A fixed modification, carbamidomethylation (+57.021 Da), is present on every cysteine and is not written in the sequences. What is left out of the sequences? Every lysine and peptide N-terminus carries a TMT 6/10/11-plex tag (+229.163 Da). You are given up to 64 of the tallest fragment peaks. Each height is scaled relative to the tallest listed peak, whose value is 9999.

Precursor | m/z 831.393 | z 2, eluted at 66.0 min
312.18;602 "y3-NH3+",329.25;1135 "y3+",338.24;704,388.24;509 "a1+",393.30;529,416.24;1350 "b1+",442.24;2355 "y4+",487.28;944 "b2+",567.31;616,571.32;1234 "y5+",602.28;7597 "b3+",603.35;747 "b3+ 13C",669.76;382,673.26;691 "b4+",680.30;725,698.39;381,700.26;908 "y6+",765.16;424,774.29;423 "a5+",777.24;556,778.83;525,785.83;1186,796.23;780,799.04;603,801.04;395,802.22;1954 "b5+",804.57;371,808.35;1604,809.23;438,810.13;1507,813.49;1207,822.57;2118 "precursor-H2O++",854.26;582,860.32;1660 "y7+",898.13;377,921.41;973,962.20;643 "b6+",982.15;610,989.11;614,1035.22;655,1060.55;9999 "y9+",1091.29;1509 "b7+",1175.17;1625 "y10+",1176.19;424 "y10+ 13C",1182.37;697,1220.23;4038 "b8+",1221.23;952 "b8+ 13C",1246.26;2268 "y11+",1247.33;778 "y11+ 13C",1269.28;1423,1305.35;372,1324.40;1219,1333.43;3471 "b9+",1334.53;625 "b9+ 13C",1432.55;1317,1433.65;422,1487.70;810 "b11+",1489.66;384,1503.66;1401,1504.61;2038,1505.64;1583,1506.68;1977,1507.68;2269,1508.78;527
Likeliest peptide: WADAECEEIPGR (prob. 99%)
PTMs: only the fixed ones; Monoisotopic mass: 1660.7718 Da; Intensity explained: 61%; Backbone bonds with an ion: 10 of 11; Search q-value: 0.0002; Neutral mass: 1660.771 Da; Residues the ladder does not order: P10-G11

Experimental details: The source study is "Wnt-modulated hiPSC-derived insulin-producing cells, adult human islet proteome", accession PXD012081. The biological material was derived from Homo sapiens. Recorded for this sample: run type: fraction series; material: hiPSC-derived pancreatic endocrine cells and adult pancreatic islets (mixed in TMT pool); extract: basic pH reversed-phase peptide fraction. The protease used was trypsin. Spectra were recorded on Orbitrap Fusion using CID fragmentation. Fragment m/z values are accurate only to about 0.5.